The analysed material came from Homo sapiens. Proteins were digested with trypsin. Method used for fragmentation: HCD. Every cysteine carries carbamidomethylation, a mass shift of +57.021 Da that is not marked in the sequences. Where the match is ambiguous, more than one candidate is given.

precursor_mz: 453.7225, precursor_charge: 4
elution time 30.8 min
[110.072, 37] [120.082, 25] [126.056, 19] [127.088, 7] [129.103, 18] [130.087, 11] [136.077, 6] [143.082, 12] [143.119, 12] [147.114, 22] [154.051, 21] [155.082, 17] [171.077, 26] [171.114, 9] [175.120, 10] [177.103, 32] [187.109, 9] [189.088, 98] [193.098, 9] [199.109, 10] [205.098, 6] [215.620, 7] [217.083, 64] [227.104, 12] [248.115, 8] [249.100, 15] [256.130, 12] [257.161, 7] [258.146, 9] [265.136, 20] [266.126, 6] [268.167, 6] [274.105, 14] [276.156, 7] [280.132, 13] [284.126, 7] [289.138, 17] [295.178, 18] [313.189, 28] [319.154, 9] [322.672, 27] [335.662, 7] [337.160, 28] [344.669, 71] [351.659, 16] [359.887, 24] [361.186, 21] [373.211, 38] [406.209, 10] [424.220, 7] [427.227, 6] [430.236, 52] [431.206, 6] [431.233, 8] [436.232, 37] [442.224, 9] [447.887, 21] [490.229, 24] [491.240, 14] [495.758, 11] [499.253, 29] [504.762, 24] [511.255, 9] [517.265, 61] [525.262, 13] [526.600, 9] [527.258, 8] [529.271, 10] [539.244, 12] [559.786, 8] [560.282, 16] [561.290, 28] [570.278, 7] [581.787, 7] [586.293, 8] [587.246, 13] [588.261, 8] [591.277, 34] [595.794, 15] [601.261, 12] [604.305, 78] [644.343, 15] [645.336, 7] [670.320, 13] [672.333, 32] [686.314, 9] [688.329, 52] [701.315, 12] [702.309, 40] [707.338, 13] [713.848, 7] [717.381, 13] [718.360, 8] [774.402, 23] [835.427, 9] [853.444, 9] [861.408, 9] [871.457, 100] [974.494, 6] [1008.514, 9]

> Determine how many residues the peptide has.
Residues: 18.

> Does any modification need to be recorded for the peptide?
Nope.

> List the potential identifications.
SEGLSMAQHPGLSSGPEK (secure)

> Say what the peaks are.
[(110.072, "H immonium"), (127.088, "PG-CO internal"), (129.103, "y1-H2O"), (130.087, "y1-NH3"), (143.119, "GL-CO internal"), (147.114, "y1"), (155.082, "PG internal"), (171.114, "GL internal"), (187.109, "y3²⁺"), (189.088, "a2"), (199.109, "PE-CO internal"), (215.620, "y4²⁺"), (217.083, "b2"), (227.104, "PE internal"), (258.146, "y2-H2O"), (266.126, "QH internal"), (268.167, "PGL internal"), (274.105, "b3"), (276.156, "y2"), (284.126, "GPE internal"), (373.211, "y3"), (427.227, "y9-H2O²⁺"), (430.236, "y4"), (436.232, "y9²⁺"), (495.758, "y10-H2O²⁺"), (499.253, "y5-H2O"), (504.762, "y10²⁺"), (517.265, "y5"), (539.244, "b11-H2O²⁺"), (559.786, "y11-H2O²⁺"), (560.282, "y11-NH3²⁺"), (595.794, "b12-H2O²⁺"), (717.381, "y7"), (774.402, "y8"), (853.444, "y9-H2O"), (871.457, "y9"), (1008.514, "y10")]

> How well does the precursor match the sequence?
Since the calculated m/z is 453.7203, the error works out to +4.9 ppm.